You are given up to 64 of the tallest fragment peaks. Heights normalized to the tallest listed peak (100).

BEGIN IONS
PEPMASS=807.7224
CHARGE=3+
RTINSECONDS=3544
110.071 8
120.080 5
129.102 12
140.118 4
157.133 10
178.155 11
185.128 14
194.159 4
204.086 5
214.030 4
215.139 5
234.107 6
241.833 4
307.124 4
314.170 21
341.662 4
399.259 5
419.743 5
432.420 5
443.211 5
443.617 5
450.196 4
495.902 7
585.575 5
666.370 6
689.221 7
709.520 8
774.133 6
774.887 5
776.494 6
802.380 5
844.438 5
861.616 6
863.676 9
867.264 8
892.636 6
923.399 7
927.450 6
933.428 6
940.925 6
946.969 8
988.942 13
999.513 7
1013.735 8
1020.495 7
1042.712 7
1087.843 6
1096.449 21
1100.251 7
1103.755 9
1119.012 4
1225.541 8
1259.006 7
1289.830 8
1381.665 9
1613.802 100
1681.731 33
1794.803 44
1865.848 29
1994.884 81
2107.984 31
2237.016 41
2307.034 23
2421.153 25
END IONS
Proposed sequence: LAEIEAIQESLQPSDKDEGDHP (prob. 90%)
PTMs: none | Formula: C102H161N27O41 | Mass error: +4.6 ppm | Cleavages seen: 7 of 21 | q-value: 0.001 | From protein: Insulin-like growth factor-binding protein 4 (IGFBP4, Q05716) | Position in protein: 103-124 | Stretches of unproven order: L1-A2, Q8-Q12, P13-P22
Peak assignments:
- 110.071: immonium H
- 157.133: a2
- 185.128: b2
- 204.086: y4-H2O^2+
- 314.170: b3
- 443.211: AEIE internal
- 933.428: y17^2+
- 988.942: y18-H2O^2+
- 1096.449: y10
- 1119.012: y20^2+
- 1681.731: y15
- 1794.803: y16
- 1865.848: y17
- 1994.884: y18
- 2107.984: y19
- 2237.016: y20

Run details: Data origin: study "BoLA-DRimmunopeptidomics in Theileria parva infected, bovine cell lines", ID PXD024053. organism=Bos taurus. Protease treatment was omitted before the peptides were measured.